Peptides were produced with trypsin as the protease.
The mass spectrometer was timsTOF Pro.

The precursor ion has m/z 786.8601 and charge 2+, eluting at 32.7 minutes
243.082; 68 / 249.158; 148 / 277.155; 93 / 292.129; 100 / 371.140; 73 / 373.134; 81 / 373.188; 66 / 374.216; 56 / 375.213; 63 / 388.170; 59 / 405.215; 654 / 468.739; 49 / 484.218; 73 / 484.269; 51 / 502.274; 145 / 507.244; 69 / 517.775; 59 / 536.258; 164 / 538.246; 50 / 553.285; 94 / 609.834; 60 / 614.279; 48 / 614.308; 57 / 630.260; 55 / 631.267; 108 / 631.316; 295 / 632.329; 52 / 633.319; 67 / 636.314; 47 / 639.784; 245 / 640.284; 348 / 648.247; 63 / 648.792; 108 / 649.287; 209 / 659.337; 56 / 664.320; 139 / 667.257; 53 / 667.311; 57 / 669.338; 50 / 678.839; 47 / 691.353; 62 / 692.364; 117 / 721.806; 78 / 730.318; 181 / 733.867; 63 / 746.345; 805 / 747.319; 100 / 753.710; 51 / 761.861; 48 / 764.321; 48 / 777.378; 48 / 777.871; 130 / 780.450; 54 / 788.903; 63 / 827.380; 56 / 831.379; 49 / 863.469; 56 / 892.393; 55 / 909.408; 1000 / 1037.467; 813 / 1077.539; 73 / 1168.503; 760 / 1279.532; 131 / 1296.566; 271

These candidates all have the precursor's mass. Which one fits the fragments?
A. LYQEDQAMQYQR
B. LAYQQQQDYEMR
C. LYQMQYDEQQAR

C
Matching b and y ions: 7 for A, 1 for B and 15 for C.

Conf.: 99%
Labelled peaks:
  249.158 a2
  277.155 b2
  292.129 int. YQ
  373.134 int. DEQ
  374.216 y3
  405.215 b3
  502.274 y4
  536.258 b4
  631.316 y5
  639.784 y10-H2O 2+
  640.284 y10-H2O 2+ 13C
  648.792 y10 2+
  664.320 b5
  721.806 y11-NH3 2+
  730.318 y11 2+
  746.345 y6
  827.380 b6
  909.408 y7
  1037.467 y8
  1168.503 y9
  1279.532 y10-NH3
  1296.566 y10